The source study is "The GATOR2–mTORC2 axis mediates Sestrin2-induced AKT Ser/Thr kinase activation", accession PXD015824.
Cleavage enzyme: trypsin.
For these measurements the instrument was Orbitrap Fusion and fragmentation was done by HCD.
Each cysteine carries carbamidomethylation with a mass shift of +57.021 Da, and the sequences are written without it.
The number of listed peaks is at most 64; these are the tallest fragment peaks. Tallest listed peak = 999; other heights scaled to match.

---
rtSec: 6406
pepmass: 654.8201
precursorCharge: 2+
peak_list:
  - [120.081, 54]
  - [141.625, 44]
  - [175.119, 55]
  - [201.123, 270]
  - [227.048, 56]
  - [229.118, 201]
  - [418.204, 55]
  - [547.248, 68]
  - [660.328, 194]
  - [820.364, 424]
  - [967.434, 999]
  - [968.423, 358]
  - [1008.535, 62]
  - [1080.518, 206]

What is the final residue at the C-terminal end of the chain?
R (arginine).

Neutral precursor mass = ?
Applying (m/z − 1.00728) × 2 yields 1307.626 Da.

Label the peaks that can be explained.
120.081 [immonium F] | 175.119 [y1+] | 201.123 [a2+] | 229.118 [b2+] | 418.204 [y3+] | 547.248 [y4+] | 660.328 [y5+] | 820.364 [y6+] | 967.434 [y7+] | 1080.518 [y8+]

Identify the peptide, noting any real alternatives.
DLIFCLENER
Confidence: 90%

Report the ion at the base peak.
m/z 967.434 = y7+; the last 7 residues (FCLENER), charge 1+.

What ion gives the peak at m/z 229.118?
The ion at m/z 229.118 is b2+, corresponding to the first 2 residues (DL), charge 1+.

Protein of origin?
Transcription initiation factor TFIID subunit 4 (TAF4, O00268), residues 1062 to 1071.

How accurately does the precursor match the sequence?
Compared with the calculated m/z (654.8163), the error amounts to +5.8 ppm.